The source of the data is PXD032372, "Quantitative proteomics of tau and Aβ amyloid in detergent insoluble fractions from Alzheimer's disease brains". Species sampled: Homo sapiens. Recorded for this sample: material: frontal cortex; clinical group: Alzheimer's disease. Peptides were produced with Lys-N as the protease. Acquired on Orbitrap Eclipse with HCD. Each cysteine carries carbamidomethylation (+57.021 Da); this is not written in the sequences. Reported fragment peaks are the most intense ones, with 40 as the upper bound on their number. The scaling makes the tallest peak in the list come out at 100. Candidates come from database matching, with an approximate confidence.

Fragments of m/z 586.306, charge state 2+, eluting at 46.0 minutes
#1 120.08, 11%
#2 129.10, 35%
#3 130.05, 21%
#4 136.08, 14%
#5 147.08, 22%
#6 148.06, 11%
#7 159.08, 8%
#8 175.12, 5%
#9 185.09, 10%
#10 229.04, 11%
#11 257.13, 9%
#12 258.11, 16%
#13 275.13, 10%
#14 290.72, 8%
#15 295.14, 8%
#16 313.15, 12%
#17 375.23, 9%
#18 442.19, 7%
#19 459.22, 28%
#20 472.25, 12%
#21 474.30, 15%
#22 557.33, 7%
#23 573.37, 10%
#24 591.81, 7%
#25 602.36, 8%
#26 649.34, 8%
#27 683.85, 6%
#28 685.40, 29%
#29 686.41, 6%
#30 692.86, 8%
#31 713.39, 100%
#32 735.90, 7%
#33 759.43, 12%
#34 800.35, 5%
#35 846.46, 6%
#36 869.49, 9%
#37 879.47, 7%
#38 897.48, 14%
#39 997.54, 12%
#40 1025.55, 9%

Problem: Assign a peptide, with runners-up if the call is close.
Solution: (ac)-SRSVLQPSQQ (confidence 99%)

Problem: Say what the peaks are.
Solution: 130.05 b1+, 147.08 y1+, 185.09 int. PS, 257.13 y2-H2O+, 258.11 y2-NH3+, 275.13 y2+, 295.14 int. QPS-H2O, 313.15 int. QPS, 442.19 y4-NH3+, 459.22 y4+, 472.25 b4+, 685.40 a6+, 713.39 b6+, 869.49 a8+, 879.47 b8-H2O+, 897.48 b8+, 997.54 a9+, 1025.55 b9+
Looks chimeric with: KRIPIEDGSGEVVLSR/3 at m/z 585.66, with 175.12 y1+, 375.23 y3+, 474.30 y4+, 573.37 y5+, 759.43 y7+, 846.46 y8+